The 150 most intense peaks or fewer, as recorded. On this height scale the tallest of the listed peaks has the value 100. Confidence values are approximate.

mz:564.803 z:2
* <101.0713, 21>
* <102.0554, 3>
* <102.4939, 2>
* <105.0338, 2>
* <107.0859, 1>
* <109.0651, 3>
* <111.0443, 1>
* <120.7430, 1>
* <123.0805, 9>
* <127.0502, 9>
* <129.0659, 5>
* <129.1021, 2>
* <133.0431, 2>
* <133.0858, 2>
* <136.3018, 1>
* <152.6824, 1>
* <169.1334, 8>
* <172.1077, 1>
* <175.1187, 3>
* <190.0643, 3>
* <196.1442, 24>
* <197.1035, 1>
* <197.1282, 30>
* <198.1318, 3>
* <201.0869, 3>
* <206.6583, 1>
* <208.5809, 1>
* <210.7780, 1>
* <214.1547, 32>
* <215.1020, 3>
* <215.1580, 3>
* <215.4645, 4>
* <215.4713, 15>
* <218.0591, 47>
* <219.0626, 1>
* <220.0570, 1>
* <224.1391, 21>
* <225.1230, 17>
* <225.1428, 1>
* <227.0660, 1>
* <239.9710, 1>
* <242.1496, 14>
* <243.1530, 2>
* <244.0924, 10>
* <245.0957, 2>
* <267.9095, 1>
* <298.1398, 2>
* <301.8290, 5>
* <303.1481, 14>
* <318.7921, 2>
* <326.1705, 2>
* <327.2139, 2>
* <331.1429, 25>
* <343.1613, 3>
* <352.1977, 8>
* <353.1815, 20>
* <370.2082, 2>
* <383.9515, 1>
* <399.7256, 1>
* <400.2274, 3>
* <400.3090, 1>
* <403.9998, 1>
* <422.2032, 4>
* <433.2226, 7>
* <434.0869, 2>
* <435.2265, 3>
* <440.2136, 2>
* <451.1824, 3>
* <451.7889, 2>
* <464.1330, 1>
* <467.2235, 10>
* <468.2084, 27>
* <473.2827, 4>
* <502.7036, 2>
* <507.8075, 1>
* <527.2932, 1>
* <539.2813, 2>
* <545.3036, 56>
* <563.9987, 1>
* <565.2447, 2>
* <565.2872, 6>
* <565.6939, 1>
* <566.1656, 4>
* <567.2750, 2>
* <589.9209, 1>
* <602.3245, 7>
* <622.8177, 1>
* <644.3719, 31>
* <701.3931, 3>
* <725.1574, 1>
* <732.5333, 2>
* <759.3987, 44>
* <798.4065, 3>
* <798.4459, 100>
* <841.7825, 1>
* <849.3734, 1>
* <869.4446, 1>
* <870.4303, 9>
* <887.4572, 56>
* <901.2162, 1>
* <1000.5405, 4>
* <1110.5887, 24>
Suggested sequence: QLQDVLGREA
Confidence: firm, 99%
Molecular formula: C47H81N15O17
Share of listed intensity explained: 48%
Cleavages seen: 5 of 9
Order not shown by the fragments: L6-A10
Assignments: a1 = 101.0713, E immonium = 102.0554, y2-H2O = 201.0869, a2 = 214.1547, DV internal = 215.1020, a2 iso1 = 215.1580, b2-H2O = 224.1391, b2-NH3 = 225.1230, b2-H2O iso1 = 225.1428, b2 = 242.1496, b2 iso1 = 243.1530, QD internal = 244.0924, QD internal iso1 = 245.0957, LGR internal = 327.2139, QDV internal = 343.1613, b3-H2O = 352.1977, b3-NH3 = 353.1815, b3 = 370.2082, y8-H2O²⁺ = 435.2265, b4-H2O = 467.2235, b4-NH3 = 468.2084, y5-H2O = 527.2932, y5 = 545.3036, b5-NH3 = 567.2750, y6 = 644.3719, y7 = 759.3987, y8-H2O = 869.4446, y8-NH3 = 870.4303, y8 = 887.4572, y9 = 1000.5405

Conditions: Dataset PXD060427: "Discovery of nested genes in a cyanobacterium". Source species: Synechocystis sp. PCC 6803. Conditions of this sample: strain: PCC 6803 wild type; material: cells; genotype: wild type carrying rhamnose-inducible FLAG-tagged protein plasmid; medium: CD medium, high-density cultivation; time: 24 h after rhamnose induction; extract: anti-FLAG co-immunoprecipitation eluate. The protease here was trypsin. Data were collected on Q Exactive HF. The software merged each recognised isotope cluster into one peak at charge 1.